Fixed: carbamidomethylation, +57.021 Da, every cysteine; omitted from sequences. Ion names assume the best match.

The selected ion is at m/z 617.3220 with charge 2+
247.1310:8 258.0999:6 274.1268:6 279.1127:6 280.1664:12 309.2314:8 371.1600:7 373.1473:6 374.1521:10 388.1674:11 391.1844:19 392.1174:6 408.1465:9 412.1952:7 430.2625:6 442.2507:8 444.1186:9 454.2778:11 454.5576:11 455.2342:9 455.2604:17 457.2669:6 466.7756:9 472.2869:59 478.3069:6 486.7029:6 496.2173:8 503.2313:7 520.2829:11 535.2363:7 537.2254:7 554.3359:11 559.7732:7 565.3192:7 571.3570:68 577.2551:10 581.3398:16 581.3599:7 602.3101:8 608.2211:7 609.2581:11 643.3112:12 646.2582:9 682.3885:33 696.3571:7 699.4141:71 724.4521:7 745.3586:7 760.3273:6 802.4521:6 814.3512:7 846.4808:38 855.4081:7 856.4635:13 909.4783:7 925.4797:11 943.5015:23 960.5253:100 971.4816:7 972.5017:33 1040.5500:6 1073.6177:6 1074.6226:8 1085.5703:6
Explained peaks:
- y4, 472.2869
- y5, 571.3570
- y6, 699.4141
- y7, 846.4808
- y8, 960.5253
- y9, 1073.6177
- b2, 274.1268
- b3, 388.1674
- b4, 535.2363
- y4-18, 454.2778
- y4-17, 455.2604
- y5-17, 554.3359
- y6-17, 682.3885
- y8-17, 943.5015
- b5-17, 646.2582
- y9 isotope, 1074.6226
Proposed peptide: CLNFQVPTVR, secure, 99%
Modifications: only the fixed ones | Elemental formula: C54H88N16O15S | Theoretical neutral mass: 1232.6336 Da | Explained intensity: 53% | Cleavages seen: 6 of 9 | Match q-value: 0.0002 | Observed mass: 1232.629 Da | Stretches of unproven order: P7-R10

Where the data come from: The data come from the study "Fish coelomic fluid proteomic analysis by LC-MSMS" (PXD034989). Proteolysis: trypsin. MS/MS acquired on timsTOF Pro.